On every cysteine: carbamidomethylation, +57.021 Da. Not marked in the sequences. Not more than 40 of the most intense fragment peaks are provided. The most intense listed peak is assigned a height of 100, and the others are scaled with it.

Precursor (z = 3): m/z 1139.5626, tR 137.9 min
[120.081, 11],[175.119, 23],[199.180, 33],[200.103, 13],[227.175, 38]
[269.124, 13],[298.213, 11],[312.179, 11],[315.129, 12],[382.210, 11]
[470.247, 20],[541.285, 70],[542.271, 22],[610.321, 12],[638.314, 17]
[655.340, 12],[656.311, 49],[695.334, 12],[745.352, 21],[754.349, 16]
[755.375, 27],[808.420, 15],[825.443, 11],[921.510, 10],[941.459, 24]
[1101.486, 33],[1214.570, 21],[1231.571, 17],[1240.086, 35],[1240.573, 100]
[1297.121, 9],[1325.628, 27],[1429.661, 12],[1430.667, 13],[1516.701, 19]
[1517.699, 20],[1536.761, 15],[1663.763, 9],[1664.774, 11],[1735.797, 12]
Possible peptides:
1. ILAQDNLGLPNGLTFDAFSSQLCWVDAGTHR (confidence 99%)
Mods: only the fixed ones
Calculated mass: 3415.6619 Da
Error: +1.2 ppm
Share of listed intensity explained: 72%
Bond coverage: 17 of 30
Species: Mus musculus
Order taken from the database: Q4-N6, L7-G8, P10-A17, S20-Q21, G28-T29
Assignments: 541.285 y5 | 656.311 y6 | 227.175 b2 | 1240.086 y22++ | 199.180 a2 | 1101.486 y9 | 755.375 y7 | 941.459 y8 | 175.119 y1 | 1214.570 y10 | 470.247 y4 | 1517.699 y13 iso1 | 1516.701 y13 | 638.314 b6-NH3 | 1231.571 y22-NH3++ | 808.420 b8-NH3 | 269.124 int PNG | 1430.667 y12 iso1 | 200.103 int AQ | 315.129 int AQD | 1429.661 y12 | 655.340 b6 | 1664.774 y14 iso1 | 298.213 b3 | 382.210 int GLPN | 120.081 F immonium | 825.443 b8 | 312.179 y2 | 921.510 b9-NH3 | 1663.763 y14

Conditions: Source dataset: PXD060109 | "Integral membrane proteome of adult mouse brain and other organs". Organism(s): Mus musculus. Recorded for this sample: genotype: wild type; material: bladder; extract: integral membrane fraction (carbonate-extracted); time: adult. Proteolysis: trypsin.